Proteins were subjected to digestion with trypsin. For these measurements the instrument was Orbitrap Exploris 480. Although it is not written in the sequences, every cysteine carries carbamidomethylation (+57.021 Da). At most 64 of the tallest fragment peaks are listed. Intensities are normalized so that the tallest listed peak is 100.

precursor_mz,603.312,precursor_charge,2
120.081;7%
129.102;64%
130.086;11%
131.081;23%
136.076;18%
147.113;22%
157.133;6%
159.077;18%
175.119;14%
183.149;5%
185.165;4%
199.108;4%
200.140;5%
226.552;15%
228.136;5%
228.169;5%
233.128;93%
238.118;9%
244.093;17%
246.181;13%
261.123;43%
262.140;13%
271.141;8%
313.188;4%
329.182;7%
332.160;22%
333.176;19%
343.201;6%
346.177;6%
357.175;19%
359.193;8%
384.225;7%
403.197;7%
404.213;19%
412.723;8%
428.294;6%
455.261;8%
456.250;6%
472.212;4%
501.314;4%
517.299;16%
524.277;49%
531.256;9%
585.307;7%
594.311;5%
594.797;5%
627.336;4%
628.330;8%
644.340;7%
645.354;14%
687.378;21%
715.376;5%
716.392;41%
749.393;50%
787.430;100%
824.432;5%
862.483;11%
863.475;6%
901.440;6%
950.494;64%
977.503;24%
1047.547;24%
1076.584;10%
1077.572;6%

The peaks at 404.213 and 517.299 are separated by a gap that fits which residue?
The step is 113.086; leucine or isoleucine (L/I) has residue mass 113.084 and matches it.

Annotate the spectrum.
147.113 = y1, 262.140 = y2, 333.176 = y3, 404.213 = y4, 517.299 = y5, 645.354 = y6, 716.392 = y7, 787.430 = y8, 950.494 = y9, 1047.547 = y10, 524.277 = y10++, 159.077 = b2, 129.102 = y1-H2O, 130.086 = y1-NH3, 628.330 = y6-NH3, 238.118 = b3-H2O, 131.081 = a2, 228.136 = a3, 594.311 = p-H2O++, 594.797 = p-NH3++, 199.108 = int TP, 233.128 = int PY-CO, 261.123 = int PY, 271.141 = int AAQ, 313.188 = int AQL, 332.160 = int PYA, 384.225 = int AAQL, 403.197 = int PYAA, 531.256 = int PYAAQ, 644.340 = int PYAAQL, 136.076 = immonium Y

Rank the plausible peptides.
1. GTPYAAQLAADK (confidence 0.99)

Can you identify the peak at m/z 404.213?
m/z 404.213: y4, the last 4 residues (AADK), charge 1+.

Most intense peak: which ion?
That peak, m/z 787.430, is y8: the last 8 residues (AAQLAADK), charge 1+.